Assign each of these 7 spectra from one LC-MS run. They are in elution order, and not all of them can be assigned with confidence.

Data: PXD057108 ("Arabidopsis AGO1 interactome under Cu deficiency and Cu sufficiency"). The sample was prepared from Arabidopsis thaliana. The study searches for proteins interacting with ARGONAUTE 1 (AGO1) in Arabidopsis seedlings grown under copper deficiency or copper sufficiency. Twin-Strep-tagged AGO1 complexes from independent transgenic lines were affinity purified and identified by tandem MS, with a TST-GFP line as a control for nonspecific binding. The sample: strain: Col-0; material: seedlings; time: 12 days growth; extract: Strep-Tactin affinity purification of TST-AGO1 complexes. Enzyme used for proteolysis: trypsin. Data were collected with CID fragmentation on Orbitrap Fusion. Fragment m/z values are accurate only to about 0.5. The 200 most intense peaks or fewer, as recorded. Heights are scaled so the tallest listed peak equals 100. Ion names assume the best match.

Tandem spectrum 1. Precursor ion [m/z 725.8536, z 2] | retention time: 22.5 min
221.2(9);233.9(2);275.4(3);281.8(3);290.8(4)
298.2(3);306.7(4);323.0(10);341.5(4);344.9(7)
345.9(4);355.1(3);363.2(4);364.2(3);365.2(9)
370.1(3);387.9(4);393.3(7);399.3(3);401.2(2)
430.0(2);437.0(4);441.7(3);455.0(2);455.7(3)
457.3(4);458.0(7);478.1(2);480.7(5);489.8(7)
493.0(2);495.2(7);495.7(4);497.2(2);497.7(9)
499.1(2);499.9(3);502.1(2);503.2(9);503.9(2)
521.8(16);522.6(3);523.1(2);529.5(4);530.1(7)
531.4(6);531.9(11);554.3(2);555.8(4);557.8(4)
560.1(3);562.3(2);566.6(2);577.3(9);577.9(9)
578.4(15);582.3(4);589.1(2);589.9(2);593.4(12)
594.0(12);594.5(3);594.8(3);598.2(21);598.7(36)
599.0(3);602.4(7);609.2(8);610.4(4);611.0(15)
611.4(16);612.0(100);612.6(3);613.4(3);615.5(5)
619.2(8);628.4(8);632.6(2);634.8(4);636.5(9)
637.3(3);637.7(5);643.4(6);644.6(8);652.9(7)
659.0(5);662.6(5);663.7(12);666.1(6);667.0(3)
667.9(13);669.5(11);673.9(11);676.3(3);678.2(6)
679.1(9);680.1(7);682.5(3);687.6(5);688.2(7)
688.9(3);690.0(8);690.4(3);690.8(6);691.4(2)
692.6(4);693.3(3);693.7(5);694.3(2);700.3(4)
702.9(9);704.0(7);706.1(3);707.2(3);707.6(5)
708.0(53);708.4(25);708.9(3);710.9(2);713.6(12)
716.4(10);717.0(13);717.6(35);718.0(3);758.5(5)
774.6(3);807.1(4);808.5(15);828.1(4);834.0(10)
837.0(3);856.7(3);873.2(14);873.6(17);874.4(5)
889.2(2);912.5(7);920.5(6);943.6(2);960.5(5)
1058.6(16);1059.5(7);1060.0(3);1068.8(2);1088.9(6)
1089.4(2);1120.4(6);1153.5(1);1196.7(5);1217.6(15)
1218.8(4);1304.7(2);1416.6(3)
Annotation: 363.2 y3 +Q[+0.9840]SK, 578.4 y5 +SQ, 808.5 y7 +DD, 1058.6 y9 +HL, 598.7 y10^2 +H, 393.3 b4, 643.4 b6 +HL, 758.5 b7 +D, 873.6 b8 +D, 960.5 b9 +S, 1217.6 b11 +QQ[+0.9840], 1304.7 b12 +S, 717.0 prec-H2O^2, 874.4 b8+i, 1059.5 y9+i, 1218.8 b11+i
Top candidate: VGVHHLDDSQQ[+0.9840]SK [fairly confident, 90%]; alternatively VGVHHLDDSQ[+0.9840]QSK [doubtful, 5%]
These differ only in where the modification sits.
Monoisotopic mass: 1449.6848 Da
Precursor mass error: +5.4 ppm
Bond coverage: 9 of 12
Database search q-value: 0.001

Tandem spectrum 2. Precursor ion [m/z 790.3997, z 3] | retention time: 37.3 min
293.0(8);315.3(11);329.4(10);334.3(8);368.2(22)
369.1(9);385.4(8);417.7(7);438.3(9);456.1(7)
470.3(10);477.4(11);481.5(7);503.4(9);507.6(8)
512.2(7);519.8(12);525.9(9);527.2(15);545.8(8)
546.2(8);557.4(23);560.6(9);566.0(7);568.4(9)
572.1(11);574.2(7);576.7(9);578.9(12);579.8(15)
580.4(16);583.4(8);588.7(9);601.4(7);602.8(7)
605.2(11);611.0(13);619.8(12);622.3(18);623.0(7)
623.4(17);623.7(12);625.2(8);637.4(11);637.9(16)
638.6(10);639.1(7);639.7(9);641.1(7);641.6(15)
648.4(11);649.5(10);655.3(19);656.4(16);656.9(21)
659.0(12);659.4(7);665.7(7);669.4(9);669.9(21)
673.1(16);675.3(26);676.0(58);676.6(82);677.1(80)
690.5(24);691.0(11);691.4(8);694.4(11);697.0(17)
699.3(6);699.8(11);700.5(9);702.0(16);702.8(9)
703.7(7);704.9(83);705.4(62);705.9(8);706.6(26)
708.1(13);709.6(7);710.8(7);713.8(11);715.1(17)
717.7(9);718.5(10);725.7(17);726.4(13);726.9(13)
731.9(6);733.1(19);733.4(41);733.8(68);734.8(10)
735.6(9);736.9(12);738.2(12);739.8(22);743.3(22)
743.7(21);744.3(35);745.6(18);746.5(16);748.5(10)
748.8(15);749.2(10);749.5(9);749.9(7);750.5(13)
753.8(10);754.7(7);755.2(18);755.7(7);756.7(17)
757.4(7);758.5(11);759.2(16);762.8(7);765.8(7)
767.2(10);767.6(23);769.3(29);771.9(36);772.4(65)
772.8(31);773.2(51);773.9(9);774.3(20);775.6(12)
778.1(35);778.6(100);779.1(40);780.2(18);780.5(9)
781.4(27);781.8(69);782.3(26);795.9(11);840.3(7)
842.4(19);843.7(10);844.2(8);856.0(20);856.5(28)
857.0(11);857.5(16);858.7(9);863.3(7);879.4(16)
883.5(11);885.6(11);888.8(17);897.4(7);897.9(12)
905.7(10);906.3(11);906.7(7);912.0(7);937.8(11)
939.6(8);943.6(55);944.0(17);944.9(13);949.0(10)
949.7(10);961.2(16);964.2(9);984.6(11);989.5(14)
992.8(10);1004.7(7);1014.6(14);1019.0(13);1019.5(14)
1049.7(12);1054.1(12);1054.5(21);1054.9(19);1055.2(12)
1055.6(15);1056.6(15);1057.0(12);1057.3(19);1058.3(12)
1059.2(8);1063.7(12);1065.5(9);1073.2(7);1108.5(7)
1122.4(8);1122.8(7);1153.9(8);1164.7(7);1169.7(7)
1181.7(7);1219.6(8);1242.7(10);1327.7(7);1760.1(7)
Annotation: 315.3 y3 +APK, 557.4 y5 +NQ, 743.3 y7 +SV, 856.5 y8 +L, 943.6 y9 +S, 1014.6 y10 +A, 1242.7 y13 +GGN, 690.5 y14^2 +H, 733.8 y15^2 +S, 856.0 y17^2 +ML, 905.7 y18^2 +V, 949.0 y19^2 +S, 992.8 y20^2 +S, 1056.6 y21^2 +Q, 989.5 b9, 1108.5 b10-H2O
Top candidate: QQQSSVMLSHGGNASLSVNQAPK as its M+1 isotope [confident, 98%]
Monoisotopic mass: 2367.1601 Da
Bond coverage: 14 of 22
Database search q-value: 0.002

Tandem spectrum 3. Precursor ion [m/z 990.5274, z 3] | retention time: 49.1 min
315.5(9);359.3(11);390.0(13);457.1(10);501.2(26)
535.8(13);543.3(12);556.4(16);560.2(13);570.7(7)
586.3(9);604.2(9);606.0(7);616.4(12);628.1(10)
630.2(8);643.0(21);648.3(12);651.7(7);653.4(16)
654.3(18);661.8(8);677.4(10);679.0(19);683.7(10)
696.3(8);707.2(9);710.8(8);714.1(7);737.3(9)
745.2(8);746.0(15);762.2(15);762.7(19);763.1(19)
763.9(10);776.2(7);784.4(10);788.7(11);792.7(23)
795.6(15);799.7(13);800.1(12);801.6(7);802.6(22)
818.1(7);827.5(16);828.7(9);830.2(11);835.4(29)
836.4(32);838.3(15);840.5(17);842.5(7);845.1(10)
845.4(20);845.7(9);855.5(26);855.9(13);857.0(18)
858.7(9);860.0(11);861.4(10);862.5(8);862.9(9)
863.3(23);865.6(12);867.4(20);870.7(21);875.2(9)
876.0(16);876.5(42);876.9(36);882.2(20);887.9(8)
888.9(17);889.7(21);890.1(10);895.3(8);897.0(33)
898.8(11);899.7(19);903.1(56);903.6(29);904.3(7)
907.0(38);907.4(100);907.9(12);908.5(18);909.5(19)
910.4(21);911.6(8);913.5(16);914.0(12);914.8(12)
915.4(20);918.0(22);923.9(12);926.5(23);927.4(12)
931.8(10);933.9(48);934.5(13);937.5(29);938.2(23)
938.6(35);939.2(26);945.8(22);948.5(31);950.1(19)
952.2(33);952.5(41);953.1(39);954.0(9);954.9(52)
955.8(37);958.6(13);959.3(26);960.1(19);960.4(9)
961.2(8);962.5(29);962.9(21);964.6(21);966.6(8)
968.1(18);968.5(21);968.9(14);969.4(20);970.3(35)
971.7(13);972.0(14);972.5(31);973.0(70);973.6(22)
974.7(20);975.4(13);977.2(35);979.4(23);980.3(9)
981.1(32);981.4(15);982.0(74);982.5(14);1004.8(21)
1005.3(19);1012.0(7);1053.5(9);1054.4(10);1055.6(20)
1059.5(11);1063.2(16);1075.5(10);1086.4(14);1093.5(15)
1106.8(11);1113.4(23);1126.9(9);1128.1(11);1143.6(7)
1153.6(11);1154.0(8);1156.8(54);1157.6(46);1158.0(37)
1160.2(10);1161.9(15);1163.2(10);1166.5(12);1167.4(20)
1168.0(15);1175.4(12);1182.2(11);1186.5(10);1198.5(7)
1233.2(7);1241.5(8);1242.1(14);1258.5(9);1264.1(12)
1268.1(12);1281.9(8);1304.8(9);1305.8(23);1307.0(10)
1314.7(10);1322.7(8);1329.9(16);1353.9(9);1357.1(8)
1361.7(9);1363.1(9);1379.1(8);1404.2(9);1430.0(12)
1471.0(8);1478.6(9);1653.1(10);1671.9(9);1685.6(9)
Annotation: 788.7 y8, 972.5 y10 +LA, 1156.8 y12 +PS, 1471.0 y15 +DAK, 899.7 y18^2 +KKA, 1004.8 y20^2 +PL, 1363.1 y26^2, 616.4 b5, 907.4 b16^2, 842.5 y9-NH3, 1143.6 a10
Top candidate: IMLEEETDPLKKADAKPSLAEEAVAAAK as its M+1 isotope [tentative, 45%]

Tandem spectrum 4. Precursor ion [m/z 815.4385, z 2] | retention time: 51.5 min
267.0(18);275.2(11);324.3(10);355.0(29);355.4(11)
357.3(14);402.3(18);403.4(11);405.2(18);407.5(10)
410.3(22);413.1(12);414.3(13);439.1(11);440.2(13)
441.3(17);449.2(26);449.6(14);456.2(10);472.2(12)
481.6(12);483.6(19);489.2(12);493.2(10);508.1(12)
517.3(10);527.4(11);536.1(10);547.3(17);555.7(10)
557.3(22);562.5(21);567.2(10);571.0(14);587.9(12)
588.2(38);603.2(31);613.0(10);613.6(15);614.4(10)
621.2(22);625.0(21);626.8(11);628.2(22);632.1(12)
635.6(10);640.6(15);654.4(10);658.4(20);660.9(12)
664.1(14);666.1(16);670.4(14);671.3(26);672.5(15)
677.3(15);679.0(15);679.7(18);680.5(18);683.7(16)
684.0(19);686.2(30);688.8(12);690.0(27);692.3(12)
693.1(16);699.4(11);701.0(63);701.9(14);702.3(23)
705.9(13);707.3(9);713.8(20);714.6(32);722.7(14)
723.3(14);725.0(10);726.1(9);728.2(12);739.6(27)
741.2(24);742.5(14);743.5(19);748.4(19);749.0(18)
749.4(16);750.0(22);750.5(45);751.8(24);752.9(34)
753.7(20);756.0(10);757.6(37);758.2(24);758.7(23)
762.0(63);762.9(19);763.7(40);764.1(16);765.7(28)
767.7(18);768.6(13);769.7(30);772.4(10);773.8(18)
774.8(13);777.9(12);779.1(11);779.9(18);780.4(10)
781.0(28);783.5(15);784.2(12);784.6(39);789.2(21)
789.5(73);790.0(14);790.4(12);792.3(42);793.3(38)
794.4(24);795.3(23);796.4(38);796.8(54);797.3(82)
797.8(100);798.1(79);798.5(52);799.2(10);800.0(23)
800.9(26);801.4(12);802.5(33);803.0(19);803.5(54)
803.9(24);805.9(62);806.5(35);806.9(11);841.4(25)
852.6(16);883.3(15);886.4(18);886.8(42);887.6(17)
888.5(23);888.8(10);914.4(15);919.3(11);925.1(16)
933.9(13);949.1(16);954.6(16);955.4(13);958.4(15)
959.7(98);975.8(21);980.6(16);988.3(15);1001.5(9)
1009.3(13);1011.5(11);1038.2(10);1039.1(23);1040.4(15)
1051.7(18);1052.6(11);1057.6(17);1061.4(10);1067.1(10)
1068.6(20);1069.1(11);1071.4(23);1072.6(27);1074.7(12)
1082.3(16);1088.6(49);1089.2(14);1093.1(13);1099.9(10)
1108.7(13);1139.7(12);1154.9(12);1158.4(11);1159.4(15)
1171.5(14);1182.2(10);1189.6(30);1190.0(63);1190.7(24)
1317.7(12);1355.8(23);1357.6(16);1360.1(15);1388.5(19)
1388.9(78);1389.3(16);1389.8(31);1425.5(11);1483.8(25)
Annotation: 275.2 y3 +GAK, 562.5 y5 +LC[+71.0371], 789.5 y7 +NL, 888.5 y8 +V, 959.7 y9 +A, 1088.6 y10 +E, 1190.0 y11 +T, 1317.7 y12 +Q, 1388.9 y13 +A, 441.3 b4, 671.3 b6 +TE, 742.5 b7 +A, 1068.6 b10 +VNL, 1355.8 b12 +LC[+71.0371], 1483.8 b14 +GA, 654.4 b6-NH3, 806.5 prec-H2O^2, 672.5 b6+i
Top candidate: LQAQTEAVNLLC[+71.0371]GAK [fairly confident, 90%]
Monoisotopic mass: 1628.8556 Da
Precursor mass error: +4.2 ppm
Bond coverage: 10 of 14
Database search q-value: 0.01

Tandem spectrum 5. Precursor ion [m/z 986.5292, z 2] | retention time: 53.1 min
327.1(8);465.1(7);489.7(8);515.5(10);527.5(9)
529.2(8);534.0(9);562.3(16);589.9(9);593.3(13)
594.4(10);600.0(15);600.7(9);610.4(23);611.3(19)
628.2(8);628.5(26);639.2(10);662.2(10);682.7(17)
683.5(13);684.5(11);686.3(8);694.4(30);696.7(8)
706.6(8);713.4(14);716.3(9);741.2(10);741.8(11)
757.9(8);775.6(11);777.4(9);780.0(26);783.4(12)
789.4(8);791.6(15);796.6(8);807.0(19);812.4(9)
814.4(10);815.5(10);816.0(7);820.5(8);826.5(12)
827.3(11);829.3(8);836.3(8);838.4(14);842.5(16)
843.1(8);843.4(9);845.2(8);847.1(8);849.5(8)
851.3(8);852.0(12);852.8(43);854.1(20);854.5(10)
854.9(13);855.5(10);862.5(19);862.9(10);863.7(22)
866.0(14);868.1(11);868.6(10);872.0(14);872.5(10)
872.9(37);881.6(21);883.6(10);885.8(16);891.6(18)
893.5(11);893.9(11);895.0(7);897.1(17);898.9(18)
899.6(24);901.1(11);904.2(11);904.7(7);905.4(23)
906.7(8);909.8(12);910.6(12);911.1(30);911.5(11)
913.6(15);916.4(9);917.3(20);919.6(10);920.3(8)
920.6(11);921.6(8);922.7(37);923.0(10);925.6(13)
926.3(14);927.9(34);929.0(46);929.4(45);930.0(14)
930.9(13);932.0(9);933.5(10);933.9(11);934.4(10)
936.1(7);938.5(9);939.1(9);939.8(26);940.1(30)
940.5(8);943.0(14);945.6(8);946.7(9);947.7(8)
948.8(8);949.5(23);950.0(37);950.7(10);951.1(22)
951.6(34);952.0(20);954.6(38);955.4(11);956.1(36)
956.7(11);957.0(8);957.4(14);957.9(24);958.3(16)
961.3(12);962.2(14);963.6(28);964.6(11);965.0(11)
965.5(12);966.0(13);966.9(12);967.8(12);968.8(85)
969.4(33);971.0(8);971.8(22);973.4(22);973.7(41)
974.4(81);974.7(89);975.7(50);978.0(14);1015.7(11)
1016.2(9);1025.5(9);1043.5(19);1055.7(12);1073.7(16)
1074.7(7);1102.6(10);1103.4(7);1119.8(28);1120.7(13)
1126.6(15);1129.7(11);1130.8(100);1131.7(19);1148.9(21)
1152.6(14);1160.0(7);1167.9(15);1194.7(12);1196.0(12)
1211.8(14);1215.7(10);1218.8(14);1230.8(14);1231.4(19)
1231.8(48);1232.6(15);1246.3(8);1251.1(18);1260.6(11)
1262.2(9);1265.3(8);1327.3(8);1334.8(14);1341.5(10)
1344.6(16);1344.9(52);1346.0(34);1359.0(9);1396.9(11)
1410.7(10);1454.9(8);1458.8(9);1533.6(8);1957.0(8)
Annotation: 974.7 y8, 1073.7 y9 +V, 1130.8 y10 +G, 1231.8 y11 +T, 1344.9 y12 +I, 515.5 b5, 628.5 b6 +I, 842.5 b8 +IT, 899.6 b9 +G, 1055.7 y9-H2O, 610.4 b6-H2O, 881.6 b9-H2O, 975.7 y8+i, 1074.7 y9+i, 1131.7 y10+i, 1346.0 y12+i
Top candidate: ALNDTIITGVPTTIN[+0.9840]YHK [leaning, 70%]

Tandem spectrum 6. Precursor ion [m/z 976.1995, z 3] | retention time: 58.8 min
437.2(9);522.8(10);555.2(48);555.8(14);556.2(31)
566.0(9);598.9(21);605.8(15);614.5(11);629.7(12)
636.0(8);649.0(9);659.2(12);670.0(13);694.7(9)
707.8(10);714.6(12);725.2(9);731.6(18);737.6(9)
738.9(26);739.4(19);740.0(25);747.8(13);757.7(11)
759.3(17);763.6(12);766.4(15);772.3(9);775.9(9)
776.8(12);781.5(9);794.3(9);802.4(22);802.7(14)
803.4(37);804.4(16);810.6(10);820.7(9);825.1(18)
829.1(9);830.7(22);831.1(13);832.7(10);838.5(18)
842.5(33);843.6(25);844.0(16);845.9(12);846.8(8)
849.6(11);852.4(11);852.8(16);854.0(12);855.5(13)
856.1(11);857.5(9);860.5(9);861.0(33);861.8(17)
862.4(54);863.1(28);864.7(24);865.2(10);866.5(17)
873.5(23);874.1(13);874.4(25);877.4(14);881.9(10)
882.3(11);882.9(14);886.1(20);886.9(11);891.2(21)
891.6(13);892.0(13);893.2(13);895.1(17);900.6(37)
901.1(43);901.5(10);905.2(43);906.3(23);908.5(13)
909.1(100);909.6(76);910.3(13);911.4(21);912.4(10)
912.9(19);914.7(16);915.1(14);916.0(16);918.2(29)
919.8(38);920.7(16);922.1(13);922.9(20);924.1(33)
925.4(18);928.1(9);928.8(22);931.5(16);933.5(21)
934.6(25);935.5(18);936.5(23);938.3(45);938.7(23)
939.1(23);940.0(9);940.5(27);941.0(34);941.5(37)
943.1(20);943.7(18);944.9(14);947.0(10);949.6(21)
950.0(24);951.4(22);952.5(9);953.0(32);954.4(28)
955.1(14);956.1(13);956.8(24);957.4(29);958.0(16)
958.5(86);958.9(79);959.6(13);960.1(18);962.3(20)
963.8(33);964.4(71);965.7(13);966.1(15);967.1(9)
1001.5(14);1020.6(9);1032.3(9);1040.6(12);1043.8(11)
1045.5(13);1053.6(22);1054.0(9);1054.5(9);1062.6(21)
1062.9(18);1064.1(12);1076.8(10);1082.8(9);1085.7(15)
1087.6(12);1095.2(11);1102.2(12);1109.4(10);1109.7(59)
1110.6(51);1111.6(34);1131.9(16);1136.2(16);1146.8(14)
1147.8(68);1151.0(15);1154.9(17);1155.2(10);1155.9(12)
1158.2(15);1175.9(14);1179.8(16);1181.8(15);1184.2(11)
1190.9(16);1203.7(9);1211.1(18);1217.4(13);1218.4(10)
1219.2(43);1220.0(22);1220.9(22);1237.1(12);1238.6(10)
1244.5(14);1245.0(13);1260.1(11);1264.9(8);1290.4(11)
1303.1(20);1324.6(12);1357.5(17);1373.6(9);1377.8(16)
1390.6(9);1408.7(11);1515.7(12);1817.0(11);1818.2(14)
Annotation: 803.4 y7, 1087.6 y21^2, 1136.2 y22^2 +P, 866.5 b9, 963.8 b10 +P, 725.2 b15^2, 1817.0 b19, 909.1 b19^2, 1154.9 b24^2, 1219.2 b25^2 +E, 1062.6 b11 or b22^2, 804.4 y7+i
Top candidate: KIGAATNPIPVADISPTVAPPIPSEPMN[+0.9840]K [tentative, 40%]; alternatively KIGAATNPIPVADISPTVAPPIPSEPMNK as its M+1 isotope [doubtful, 30%]
Deamidation and a 13C precursor both add about 1 Da.

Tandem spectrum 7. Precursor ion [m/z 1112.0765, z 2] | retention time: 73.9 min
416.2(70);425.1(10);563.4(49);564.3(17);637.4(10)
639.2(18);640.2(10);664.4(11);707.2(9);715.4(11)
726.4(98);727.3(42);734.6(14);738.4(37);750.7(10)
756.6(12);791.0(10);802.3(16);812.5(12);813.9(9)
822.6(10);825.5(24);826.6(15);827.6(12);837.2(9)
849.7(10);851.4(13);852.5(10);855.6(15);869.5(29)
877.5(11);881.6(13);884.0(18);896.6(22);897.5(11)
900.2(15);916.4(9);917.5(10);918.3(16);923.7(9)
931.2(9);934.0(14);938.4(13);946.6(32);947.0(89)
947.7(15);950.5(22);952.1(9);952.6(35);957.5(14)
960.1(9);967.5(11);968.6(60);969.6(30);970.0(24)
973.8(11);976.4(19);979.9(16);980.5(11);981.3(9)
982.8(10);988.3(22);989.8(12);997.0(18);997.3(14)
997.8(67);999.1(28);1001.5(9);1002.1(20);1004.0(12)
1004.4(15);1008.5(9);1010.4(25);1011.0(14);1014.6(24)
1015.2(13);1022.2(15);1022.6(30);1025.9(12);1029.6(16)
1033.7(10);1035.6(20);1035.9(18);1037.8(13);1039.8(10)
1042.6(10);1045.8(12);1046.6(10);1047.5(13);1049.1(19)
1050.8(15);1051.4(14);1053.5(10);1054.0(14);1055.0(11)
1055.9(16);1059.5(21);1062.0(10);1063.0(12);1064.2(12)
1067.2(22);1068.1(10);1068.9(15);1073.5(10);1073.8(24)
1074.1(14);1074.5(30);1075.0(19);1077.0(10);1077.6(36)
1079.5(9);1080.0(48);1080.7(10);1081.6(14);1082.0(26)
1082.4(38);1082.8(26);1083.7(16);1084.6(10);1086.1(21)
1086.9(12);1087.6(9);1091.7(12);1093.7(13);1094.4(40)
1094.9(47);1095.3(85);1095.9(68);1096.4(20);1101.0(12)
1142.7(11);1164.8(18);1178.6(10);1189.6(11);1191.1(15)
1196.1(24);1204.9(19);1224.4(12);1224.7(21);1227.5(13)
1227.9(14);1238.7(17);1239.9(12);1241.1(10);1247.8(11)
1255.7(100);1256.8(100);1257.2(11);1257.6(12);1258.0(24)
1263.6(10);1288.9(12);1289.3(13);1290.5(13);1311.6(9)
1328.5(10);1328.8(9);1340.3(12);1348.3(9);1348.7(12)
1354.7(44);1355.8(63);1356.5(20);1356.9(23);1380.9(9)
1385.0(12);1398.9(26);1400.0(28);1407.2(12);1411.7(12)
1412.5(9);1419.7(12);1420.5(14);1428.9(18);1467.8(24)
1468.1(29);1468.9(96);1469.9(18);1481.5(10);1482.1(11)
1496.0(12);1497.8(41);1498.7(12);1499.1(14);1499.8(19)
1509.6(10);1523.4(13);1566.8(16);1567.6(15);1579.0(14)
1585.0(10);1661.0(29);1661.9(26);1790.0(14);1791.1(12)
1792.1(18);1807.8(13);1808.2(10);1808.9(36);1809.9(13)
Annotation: 416.2 y4, 563.4 y5 +F, 726.4 y6 +Y, 825.5 y7 +V, 896.6 y8 +A, 1081.6 y10 +NA, 1255.7 y11 +C[+71.0371], 1354.7 y12 +V, 1467.8 y13 +L, 947.0 y17^2, 869.5 b8, 968.6 b9 +V, 1142.7 b10 +C[+71.0371], 1497.8 b14, 1661.0 b15 +Y, 738.4 b7-H2O, 950.5 y9-NH3 or b9-H2O, 1238.7 b11-H2O or y11-NH3, 564.3 y5+i, 727.3 y6+i, 826.6 y7+i, 897.5 y8+i, 969.6 b9+i, 1498.7 b14+i, 1661.9 b15+i
Top candidate: TETPLDVLVC[+71.0371]NAAVYFPTAK [fairly confident, 90%]
Monoisotopic mass: 2222.1293 Da
Precursor mass error: +4.1 ppm
Bond coverage: 10 of 19
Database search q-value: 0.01